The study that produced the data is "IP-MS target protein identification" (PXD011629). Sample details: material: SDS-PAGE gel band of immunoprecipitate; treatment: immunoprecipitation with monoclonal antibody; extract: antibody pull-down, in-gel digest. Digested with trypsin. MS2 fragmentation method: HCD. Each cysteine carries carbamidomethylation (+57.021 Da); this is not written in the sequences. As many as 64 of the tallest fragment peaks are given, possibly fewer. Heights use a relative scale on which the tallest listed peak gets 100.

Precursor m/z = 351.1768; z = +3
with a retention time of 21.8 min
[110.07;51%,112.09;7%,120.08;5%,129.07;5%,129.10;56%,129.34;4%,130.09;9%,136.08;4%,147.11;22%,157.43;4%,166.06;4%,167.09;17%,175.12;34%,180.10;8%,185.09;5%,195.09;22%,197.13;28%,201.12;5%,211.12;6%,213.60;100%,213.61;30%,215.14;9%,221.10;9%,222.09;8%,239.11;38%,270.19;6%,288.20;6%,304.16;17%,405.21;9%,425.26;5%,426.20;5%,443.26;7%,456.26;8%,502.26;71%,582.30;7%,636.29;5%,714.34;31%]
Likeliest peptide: VTHPDPTER (very high)
Modifications: none; Theoretical neutral mass: 1050.5094 Da; Error: -0.8 ppm; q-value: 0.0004; From protein: Transmembrane protein 79 (TMEM79, Q9BSE2); Observed mass: 1050.509 Da; Stretches of unproven order: V1-T2, P4-D5
Annotation:
110.07,imm H
112.09,imm R-NH3
175.12,y1
201.12,b2
304.16,y2
405.21,y3
426.20,y7²⁺
502.26,y4
714.34,y6